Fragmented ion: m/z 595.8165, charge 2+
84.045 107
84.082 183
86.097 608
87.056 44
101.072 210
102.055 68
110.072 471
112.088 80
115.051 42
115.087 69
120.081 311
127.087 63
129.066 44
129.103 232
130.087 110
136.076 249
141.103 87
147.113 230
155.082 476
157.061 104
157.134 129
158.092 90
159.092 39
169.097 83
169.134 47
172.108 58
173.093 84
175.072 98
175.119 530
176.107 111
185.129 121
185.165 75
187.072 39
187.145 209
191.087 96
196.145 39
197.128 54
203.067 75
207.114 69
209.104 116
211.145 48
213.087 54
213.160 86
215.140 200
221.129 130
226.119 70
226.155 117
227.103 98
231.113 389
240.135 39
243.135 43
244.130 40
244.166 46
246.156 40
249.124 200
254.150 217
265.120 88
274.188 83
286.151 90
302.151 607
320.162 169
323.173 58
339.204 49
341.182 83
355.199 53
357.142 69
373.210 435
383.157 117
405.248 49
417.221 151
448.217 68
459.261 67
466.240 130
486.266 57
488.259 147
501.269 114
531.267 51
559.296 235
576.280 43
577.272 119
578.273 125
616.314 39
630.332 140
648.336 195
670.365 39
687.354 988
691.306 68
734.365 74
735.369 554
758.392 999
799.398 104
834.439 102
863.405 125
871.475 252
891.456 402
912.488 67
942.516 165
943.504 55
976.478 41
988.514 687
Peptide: FTALAGAAAGAGGR - very high
Mods: none; Theoretical neutral mass: 1189.6204 Da; Mass error: -1.6 ppm; Backbone bonds with an ion: 9 of 13; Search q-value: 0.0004; Protein's organism: Streptomyces rimosus
Labelled peaks: imm. L/I 86.097, imm. R-NH3 112.088, imm. F 120.081, y1-NH3 158.092, y1 175.119, a2 221.129, b2-H2O 231.113, b2 249.124, b3-H2O 302.151, b3 320.162, y5 417.221, y6 488.259, y7 559.296, y8 630.332, y9 687.354, y10 758.392, y11 871.475, y12 942.516

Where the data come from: Sample organism: Streptomyces rimosus subsp. rimosus. enzyme=trypsin. Spectra from Q Exactive HF. Where isotope peaks gave a fragment's charge, it was converted to its singly charged m/z.